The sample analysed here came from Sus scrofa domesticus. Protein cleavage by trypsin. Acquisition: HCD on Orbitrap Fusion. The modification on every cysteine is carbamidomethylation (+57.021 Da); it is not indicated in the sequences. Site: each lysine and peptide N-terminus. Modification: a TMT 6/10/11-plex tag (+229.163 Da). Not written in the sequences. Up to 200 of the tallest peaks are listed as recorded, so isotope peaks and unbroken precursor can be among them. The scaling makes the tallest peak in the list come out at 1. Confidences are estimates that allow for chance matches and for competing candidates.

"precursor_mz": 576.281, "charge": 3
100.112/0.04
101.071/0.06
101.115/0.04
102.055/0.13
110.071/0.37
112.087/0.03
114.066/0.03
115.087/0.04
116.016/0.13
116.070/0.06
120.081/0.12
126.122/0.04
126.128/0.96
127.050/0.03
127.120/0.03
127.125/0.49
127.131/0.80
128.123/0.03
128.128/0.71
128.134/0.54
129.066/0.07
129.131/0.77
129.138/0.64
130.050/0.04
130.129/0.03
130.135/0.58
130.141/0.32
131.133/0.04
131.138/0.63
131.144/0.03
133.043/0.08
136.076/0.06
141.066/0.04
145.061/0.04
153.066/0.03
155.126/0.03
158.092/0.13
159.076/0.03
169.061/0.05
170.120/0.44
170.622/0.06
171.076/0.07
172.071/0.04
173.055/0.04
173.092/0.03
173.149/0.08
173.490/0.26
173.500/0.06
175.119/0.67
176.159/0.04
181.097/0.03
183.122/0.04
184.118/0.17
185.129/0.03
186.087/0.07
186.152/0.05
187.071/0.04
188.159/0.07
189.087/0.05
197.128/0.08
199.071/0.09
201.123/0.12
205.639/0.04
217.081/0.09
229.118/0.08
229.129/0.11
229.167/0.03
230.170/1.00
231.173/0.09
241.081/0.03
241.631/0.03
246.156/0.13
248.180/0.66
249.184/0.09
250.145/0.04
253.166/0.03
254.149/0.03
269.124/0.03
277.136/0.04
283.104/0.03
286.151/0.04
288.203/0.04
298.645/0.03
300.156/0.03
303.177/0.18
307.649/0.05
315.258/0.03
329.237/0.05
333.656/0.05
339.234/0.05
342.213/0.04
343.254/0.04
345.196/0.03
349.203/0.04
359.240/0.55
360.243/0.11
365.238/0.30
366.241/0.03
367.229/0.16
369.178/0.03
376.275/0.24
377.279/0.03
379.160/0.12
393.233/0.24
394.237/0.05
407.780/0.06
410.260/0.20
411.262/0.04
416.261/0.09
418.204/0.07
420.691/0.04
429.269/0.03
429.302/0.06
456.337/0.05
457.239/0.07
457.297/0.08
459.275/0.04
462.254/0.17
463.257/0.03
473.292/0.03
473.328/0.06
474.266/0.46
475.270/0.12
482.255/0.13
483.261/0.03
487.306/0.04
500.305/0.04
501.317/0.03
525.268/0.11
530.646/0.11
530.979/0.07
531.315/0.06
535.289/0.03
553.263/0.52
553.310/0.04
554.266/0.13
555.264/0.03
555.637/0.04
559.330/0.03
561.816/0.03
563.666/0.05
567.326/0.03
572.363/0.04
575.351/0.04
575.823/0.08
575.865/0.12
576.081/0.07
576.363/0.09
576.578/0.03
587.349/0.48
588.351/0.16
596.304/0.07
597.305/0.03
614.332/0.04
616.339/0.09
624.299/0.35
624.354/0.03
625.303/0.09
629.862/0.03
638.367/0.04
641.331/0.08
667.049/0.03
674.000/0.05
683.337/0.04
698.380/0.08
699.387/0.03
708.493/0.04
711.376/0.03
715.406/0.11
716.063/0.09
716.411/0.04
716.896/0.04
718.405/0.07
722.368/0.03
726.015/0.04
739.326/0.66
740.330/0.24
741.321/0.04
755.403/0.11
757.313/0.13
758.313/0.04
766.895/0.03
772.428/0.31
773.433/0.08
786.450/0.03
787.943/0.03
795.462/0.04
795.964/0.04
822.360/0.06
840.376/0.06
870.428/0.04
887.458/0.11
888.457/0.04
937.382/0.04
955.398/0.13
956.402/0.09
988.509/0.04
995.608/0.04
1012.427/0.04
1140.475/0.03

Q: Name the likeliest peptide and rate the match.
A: {"YCADTDGQLDLAR": "high"}

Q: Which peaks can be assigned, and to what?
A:
* 101.071 = imm. Q
* 112.087 = imm. R-NH3
* 126.122 = reporter
* 126.128 = reporter
* 127.120 = reporter
* 127.125 = reporter
* 127.131 = reporter
* 128.123 = reporter
* 128.128 = reporter
* 128.134 = reporter
* 129.131 = reporter
* 129.138 = reporter
* 130.129 = reporter
* 130.135 = reporter
* 130.141 = reporter
* 131.133 = reporter
* 131.138 = reporter
* 131.144 = reporter
* 133.043 = imm. C(cam)
* 136.076 = imm. Y
* 145.061 = int(DG-CO)
* 158.092 = y1-NH3
* 159.076 = int(AD-CO)
* 173.055 = int(DG)
* 175.119 = y1
* 185.129 = int(LA)
* 186.087 = int(GQ)
* 187.071 = int(AD)
* 189.087 = int(DT-CO)
* 199.071 = int(DT-H2O)
* 201.123 = int(LD-CO)
* 217.081 = int(DT)
* 229.118 = int(LD)
* 229.129 = y2-NH3
* 230.170 = whole tag
* 231.173 = whole tag 13C
* 246.156 = y2
* 300.156 = int(DLA)
* 342.213 = y3-NH3
* 349.203 = y6-H2O++
* 359.240 = y3
* 360.243 = y3 13C
* 365.238 = a1
* 366.241 = a1 13C
* 393.233 = b1
* 394.237 = b1 13C
* 457.239 = y4-NH3
* 474.266 = y4
* 475.270 = y4 13C
* 525.268 = a2
* 553.263 = b2
* 554.266 = b2 13C
* 555.264 = b2 13C2
* 587.349 = y5
* 588.351 = y5 13C
* 596.304 = a3
* 597.305 = a3 13C
* 624.299 = b3
* 625.303 = b3 13C
* 698.380 = y6-NH3
* 699.387 = y6-NH3 13C
* 715.406 = y6
* 716.411 = y6 13C
* 739.326 = b4
* 740.330 = b4 13C
* 755.403 = y7-NH3
* 772.428 = y7
* 773.433 = y7 13C
* 822.360 = b5-H2O
* 840.376 = b5
* 870.428 = y8-NH3
* 887.458 = y8
* 888.457 = y8 13C
* 937.382 = b6-H2O
* 955.398 = b6
* 956.402 = b6 13C
* 988.509 = y9
* 1012.427 = b7
* 1140.475 = b8